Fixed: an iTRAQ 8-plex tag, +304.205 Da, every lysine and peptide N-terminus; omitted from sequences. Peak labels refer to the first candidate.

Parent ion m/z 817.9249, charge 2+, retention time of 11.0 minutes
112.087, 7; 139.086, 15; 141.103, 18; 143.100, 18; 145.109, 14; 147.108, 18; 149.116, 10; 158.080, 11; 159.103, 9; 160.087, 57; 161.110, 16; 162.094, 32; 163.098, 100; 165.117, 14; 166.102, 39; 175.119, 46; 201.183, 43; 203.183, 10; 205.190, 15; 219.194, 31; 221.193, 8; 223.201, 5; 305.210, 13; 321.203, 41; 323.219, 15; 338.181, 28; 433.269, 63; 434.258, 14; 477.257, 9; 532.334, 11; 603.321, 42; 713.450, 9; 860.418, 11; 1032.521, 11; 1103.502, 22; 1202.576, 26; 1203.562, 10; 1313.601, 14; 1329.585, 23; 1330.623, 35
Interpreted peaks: 112.09: imm. R-NH3, 175.12: y1, 305.21: intact tag, 433.27: b1, 532.33: b2, 603.32: y5, 860.42: y8, 1032.52: b7, 1103.50: y10, 1202.58: y11
Best hit: QVNEAADQAQTR (fairly high, 90%)
Modifications: only the fixed ones
Chemical formula: C59[13C]7H111N22[15N]O25
Calculated mass: 1633.8327 Da
Error: +1.6 ppm
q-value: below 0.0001
Organism: Acanthochromis polyacanthus
Residues the ladder does not order: N3-E4, A5-D7, Q8-T11

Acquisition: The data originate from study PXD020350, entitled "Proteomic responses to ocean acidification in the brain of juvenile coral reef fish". In terms of species, the sample is from Acanthochromis polyacanthus. Sample details: material: whole brain; time: juvenile, 5 weeks old; extract: protein, tryptic peptides, SCX fractionated; mixed channels: control and elevated CO2 (short-term, long-term, inter-generational) for sensitive and tolerant parental phenotypes. The digestion used trypsin. Tandem mass spectra were obtained on Q Exactive HF.